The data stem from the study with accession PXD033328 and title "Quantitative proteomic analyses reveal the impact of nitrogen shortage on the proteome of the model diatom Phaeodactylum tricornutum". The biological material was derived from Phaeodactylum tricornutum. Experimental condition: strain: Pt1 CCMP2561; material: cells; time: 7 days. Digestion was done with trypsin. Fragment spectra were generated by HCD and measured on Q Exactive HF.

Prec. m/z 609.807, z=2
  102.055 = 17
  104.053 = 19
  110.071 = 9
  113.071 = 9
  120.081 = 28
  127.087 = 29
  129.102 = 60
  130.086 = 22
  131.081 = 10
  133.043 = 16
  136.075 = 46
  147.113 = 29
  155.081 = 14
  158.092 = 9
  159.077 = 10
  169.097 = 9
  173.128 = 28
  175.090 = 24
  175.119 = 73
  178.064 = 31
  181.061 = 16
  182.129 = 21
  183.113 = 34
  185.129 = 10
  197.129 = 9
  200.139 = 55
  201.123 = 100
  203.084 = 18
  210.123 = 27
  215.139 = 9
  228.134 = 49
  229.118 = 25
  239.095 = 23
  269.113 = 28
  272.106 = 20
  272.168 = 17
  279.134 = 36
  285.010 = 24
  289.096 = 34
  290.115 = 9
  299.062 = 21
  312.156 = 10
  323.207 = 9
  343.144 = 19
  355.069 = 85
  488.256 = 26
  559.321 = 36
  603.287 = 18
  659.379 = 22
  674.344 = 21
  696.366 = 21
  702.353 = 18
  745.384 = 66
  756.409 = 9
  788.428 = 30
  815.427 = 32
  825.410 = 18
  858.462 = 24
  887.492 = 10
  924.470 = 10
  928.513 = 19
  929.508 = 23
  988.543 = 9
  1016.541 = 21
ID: MASAIADSVTPR
Confidence: very likely
Next best: none in contention
Monoisotopic mass: 1217.6074 Da | Intensity explained: 24% | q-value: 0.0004 | Order not fixed by the main ion series: M1-A2, S8-T10
Interpreted peaks: [(175.119, "y1"), (745.384, "y7"), (559.321, "y5"), (858.462, "y8"), (175.090, "a2"), (929.508, "y9"), (674.344, "y6"), (1016.541, "y10"), (272.106, "b3-H2O"), (104.053, "immonium M"), (343.144, "b4-H2O"), (203.084, "b2"), (272.168, "y2"), (290.115, "b3"), (158.092, "y1-NH3")]